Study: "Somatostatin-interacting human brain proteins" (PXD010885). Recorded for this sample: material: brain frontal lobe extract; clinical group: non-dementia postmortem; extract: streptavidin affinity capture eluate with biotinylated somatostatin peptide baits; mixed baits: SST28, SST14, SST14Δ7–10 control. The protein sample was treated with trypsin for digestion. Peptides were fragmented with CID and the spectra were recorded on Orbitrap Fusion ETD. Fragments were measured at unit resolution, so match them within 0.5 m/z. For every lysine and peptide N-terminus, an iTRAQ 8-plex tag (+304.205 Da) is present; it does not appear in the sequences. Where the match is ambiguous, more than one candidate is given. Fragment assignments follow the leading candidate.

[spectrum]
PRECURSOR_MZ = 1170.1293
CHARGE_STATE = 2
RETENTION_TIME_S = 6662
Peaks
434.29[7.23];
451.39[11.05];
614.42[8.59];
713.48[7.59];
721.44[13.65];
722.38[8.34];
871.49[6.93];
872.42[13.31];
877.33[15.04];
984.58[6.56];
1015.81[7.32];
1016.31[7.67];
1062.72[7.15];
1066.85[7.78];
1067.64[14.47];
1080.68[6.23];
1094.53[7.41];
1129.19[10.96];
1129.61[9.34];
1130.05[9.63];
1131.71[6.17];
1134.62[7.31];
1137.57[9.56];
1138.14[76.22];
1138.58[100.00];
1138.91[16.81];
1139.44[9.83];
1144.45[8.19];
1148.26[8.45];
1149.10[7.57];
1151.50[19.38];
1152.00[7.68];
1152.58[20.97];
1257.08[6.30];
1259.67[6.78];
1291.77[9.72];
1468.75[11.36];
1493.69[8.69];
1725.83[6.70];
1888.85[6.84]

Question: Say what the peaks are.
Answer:
| m/z | ion |
|---|---|
| 451.39 | y1 +K |
| 614.42 | y2 +Y |
| 713.48 | y3 +V |
| 871.49 | y5 +GT |
| 984.58 | y6 +L |
| 1131.71 | y7 +F |
| 1259.67 | y8 +Q |
| 1080.68 | b8 |
| 1468.75 | b11 +QFL |
| 1725.83 | b14 +GTV |
| 1888.85 | b15 +Y |
| 721.44 | y10-H2O^2 |
| 1062.72 | b8-H2O |

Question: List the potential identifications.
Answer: EAGGNM(+15.99)SIQFLGTVYK [0.99]

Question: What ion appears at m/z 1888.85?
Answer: The signal at m/z 1888.85 corresponds to b15, namely the first 15 residues (EAGGNMSIQFLGTVY), charge 1+.

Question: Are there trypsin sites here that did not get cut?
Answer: None present.

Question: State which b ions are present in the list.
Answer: b8, b11, b14 and b15.

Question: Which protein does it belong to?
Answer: Propionyl-CoA carboxylase alpha chain, mitochondrial (PCCA, P05165), residues 620 to 635.